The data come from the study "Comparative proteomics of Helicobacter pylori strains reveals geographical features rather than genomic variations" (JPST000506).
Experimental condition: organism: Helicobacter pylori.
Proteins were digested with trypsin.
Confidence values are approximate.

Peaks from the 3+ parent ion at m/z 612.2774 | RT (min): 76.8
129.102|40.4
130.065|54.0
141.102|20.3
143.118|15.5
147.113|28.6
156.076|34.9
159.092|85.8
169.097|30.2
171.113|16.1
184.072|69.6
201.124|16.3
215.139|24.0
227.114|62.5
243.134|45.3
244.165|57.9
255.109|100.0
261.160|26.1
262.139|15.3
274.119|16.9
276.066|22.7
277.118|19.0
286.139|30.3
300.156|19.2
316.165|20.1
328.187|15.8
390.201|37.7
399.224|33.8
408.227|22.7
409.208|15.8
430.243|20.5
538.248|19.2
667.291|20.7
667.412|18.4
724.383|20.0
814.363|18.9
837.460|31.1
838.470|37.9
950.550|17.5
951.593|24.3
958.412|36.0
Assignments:
y1	147.113
y2	262.139
y3	409.208
y4	538.248
y5	667.291
y6	814.363
y8	958.412
b2	243.134
b3	390.201
y1-H2O	129.102
a2	215.139
Sequences that fit:
1. IEFLC(cam)DVGSFEEFDK [99%]
Mods: carbamidomethylation on C5; Calculated monoisotopic mass: 1833.8131 Da; Error: -1.5 ppm; Backbone bonds with an ion: 9 of 14; Protein match: Acetyl-coenzyme A carboxylase carboxyl transferase subunit beta (accD, O25604); Location: 65-79; Organism: Helicobacter pylori; Observed mass: 1833.810 Da; Order not fixed by the main ion series: I1-E2, L4-V7, G8-S9